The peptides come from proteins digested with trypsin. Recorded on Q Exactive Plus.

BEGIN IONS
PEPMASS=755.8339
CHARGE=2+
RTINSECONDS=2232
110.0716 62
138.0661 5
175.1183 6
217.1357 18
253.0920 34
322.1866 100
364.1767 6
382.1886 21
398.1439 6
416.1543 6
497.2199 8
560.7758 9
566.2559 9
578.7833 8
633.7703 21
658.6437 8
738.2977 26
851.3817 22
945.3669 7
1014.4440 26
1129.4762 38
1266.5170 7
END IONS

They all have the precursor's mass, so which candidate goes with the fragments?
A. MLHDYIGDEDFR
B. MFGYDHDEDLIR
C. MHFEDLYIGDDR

Candidate A. b and y ions matched in the spectrum: 11 for A, 1 for B and 1 for C.

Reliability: very high
Labelled peaks: 175.1183 y1, 322.1866 y2, 566.2559 y4, 738.2977 y6, 851.3817 y7, 1014.4440 y8, 1129.4762 y9, 1266.5170 y10, 633.7703 y10^2, 382.1886 b3, 497.2199 b4, 364.1767 b3-18, 217.1357 a2, 253.0920 int HD, 416.1543 int HDY, 110.0716 immonium H